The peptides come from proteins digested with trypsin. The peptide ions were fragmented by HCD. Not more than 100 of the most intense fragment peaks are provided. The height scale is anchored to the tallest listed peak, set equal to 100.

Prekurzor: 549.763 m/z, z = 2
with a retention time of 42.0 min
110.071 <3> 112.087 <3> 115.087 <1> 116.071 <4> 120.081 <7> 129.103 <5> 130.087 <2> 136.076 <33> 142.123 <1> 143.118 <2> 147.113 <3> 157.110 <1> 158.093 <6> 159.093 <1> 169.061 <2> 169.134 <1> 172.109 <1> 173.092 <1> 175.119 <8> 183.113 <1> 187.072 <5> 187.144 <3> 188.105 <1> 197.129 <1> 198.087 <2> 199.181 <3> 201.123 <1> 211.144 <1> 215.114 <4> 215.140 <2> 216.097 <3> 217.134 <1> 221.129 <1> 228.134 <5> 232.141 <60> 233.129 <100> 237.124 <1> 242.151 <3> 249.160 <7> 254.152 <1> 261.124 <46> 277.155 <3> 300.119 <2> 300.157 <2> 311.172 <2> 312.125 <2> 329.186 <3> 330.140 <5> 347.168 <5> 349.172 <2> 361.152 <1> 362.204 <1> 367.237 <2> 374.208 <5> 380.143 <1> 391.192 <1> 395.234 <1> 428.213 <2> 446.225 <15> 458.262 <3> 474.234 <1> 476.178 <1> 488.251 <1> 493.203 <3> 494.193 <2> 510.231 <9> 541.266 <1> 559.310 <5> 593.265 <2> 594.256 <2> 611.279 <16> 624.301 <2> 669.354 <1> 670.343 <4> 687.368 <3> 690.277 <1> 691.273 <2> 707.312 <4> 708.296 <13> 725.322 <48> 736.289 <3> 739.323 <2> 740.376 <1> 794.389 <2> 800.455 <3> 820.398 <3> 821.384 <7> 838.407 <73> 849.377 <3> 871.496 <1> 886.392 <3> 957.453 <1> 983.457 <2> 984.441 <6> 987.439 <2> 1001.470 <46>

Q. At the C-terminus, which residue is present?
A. That is arginine (R).

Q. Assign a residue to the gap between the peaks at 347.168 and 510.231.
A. Taking the difference yields 163.063, in agreement with tyrosine (Y), residue mass 163.063.

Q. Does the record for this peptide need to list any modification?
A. No, nothing to report.

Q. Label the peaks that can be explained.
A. a2 233.129, y7 838.407, y2 232.141, y6 725.322, y8 1001.470, b2 261.124, immonium Y 136.076, y5 611.279, y6-NH3 708.296, y4 510.231, y1 175.119, int YL-CO 249.160, y7-NH3 821.384, y8-NH3 984.441, y1-NH3 158.093, y3 347.168, int LN 228.134, y3-NH3 330.140, b3 374.208, y2-NH3 215.114, y6-H2O 707.312, y7-H2O 820.398, int NT 216.097, int YL 277.155, b7-H2O 849.377, immonium R-NH3 112.087, y4-NH3 493.203, y8-H2O 983.457, int NT-H2O 198.087, y5-NH3 594.256, y5-H2O 593.265, b4 488.251, int NT-CO 188.105, int TYD 380.143, y1-H2O 157.110

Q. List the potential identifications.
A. PYLNTYDGR - 99%

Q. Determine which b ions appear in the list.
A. b2, b3 and b4.

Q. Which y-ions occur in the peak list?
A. y1, y2, y3, y4, y5, y6, y7 and y8.

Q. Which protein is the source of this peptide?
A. 40S ribosomal protein S4 (CFC21_005863, A0A9R1DL88), residues 137 to 145.